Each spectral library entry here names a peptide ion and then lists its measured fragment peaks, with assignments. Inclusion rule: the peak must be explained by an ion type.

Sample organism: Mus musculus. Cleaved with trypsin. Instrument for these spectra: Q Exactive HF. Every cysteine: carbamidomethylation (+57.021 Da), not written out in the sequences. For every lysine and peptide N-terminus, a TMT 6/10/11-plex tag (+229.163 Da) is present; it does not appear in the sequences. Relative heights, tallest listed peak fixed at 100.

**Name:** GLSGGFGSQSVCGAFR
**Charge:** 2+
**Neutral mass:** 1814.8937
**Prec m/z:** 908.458
m/z|height|Ion
230.170|100|intact tag
175.119|52|y1+
287.192|41|b1+
601.352|30|b5+
372.281|26|a2+
120.081|22|imm F
400.276|19|b2+
158.093|13|y1-NH3+
289.097|13|int(CGA)
259.197|12|a1+
805.439|11|b7+
305.161|10|y2-NH3+
748.421|10|b6+
487.308|9|b3+
892.475|9|b8+
450.247|8|y4+
720.426|8|a6+
133.043|8|imm C(cam)
112.087|8|imm R-NH3
1020.533|8|b9+
544.329|8|b4+
459.312|8|a3+
573.357|8|a5+
101.071|6|imm Q
1641.790|6|b15+
1416.624|5|y14+
1068.490|5|y10+
Confidence in the match: high, 99%

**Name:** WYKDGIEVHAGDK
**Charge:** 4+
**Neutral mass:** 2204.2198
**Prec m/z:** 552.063
m/z|height|Ion
110.072|100|imm H
230.170|63|intact tag
526.303|45|b4++
376.276|37|y1+
675.877|36|b7++
619.362|34|y4+
548.325|27|y3+
554.814|25|b5++
611.358|12|b6++
136.076|8|imm Y
209.104|8|int(HA)
468.790|7|b3++
378.713|7|y5++
416.251|6|b1+
756.422|6|y5+
102.056|5|imm E
725.412|5|b8++
491.303|5|y2+
237.135|4|int(VH)
181.108|3|int(HA-CO)
579.312|3|b2+
159.092|3|imm W
Confidence in the match: high, 99%

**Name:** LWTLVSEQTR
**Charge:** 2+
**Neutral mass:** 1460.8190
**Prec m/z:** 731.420
m/z|height|Ion
230.171|100|intact tag
343.254|20|b1+
315.259|15|a1+
175.119|12|y1+
743.470|9|b4+
630.381|9|b3+
1119.578|8|y9+
933.501|6|y8+
842.535|5|b5+
529.336|5|b2+
404.225|5|y3+
158.093|5|y1-NH3+
159.092|4|imm W
832.453|3|y7+
719.370|3|y6+
612.369|3|b3-H2O+
929.564|2|b6+
715.471|2|a4+
112.088|2|imm R-NH3
259.141|2|y2-NH3+
725.457|2|b4-H2O+
911.557|2|b6-H2O+
345.140|1|int(SEQ)
101.072|1|imm Q
Confidence in the match: high, 99%